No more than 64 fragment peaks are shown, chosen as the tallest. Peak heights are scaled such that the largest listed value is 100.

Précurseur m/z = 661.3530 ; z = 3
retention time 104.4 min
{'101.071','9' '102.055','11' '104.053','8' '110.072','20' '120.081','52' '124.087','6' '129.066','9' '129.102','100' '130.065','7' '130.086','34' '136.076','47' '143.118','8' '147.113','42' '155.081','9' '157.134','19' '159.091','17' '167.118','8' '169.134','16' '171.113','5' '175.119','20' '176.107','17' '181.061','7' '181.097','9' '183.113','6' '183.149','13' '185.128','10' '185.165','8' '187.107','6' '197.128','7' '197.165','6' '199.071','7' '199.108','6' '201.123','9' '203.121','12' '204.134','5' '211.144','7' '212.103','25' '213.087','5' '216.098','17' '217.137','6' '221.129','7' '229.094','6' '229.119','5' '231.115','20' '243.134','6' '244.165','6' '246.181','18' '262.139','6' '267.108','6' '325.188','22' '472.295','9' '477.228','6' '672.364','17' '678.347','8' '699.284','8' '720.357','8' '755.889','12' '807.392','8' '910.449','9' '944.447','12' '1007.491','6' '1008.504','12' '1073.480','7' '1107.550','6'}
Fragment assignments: y1 +K at 147.113, y2 +V at 246.181, y6 at 678.347, y7 +E at 807.392, y8 +H at 944.447, y9 +E at 1073.480, y13^2 at 755.889, b4 at 472.295, y1-H2O at 129.102, y1-NH3 at 130.086, LPN internal at 325.188, Imm-E at 102.055, Imm-M at 104.053, Imm-H at 110.072
Assignment: KMVLPNLLEHETMAEVK (90%)
Modifications: none; Chemical formula: C87H148N22O26S2; Calculated monoisotopic mass: 1981.0377 Da; Error: -0.2 ppm; Source protein: Secreted frizzled-related protein 1 (SFRP1, Q8N474); Organism: Homo sapiens; Measured neutral mass: 1981.037 Da; Stretches of unproven order: K1-L4, P5-L8, T12-E15

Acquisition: Species of origin: Homo sapiens. Sample conditions: material: fibroblast cells; treatment: interleukin 1-beta; extract: nuclear protein fraction; method: data-dependent LC-MS/MS, Q Exactive, label-free. The peptides result from digestion with trypsin. Fragmentation technique: HCD.